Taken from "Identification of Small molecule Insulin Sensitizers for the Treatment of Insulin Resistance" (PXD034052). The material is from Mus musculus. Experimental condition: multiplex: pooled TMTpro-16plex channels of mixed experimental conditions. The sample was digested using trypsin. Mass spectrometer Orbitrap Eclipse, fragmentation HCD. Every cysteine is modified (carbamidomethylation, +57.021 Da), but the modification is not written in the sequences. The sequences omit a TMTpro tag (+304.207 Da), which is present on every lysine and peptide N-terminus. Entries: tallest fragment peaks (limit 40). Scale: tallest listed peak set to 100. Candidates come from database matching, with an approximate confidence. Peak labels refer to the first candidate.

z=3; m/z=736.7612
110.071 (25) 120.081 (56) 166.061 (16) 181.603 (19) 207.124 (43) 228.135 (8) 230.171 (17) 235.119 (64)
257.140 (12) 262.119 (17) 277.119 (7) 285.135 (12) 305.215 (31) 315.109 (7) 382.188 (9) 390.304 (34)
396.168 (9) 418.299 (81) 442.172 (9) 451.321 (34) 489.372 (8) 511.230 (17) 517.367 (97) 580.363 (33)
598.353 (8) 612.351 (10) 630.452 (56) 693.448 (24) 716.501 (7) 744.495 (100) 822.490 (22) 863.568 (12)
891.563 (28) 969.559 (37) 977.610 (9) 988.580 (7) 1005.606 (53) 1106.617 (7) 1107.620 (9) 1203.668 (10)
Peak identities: 110.071 -> imm H; 120.081 -> imm F; 207.124 -> internal-PH-CO; 228.135 -> internal-LN; 235.119 -> internal-PH; 257.140 -> internal-HF-CO; 262.119 -> internal-NF; 277.119 -> internal-FE; 285.135 -> internal-HF; 305.215 -> tag ion; 382.188 -> internal-PHF; 390.304 -> a1; 418.299 -> b1; 451.321 -> y1; 489.372 -> a2; 511.230 -> internal-PHFE; 517.367 -> b2; 580.363 -> y2; 630.452 -> b3; 693.448 -> y3; 716.501 -> a4; 744.495 -> b4; 822.490 -> y4; 863.568 -> a5; 891.563 -> b5; 969.559 -> y5; 977.610 -> a6; 988.580 -> b6-NH3; 1005.606 -> b6; 1106.617 -> y6; 1107.620 -> y6 isotope; 1203.668 -> y7
First choice: IVLNFNPHFEIEK
Probability correct: 0.99
Modifications: only the fixed ones | Calculated mass: 2207.2600 Da | Share of listed intensity explained: 91% | Bonds covered: 12 of 12 | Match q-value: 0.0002 | Observed mass: 2207.262 Da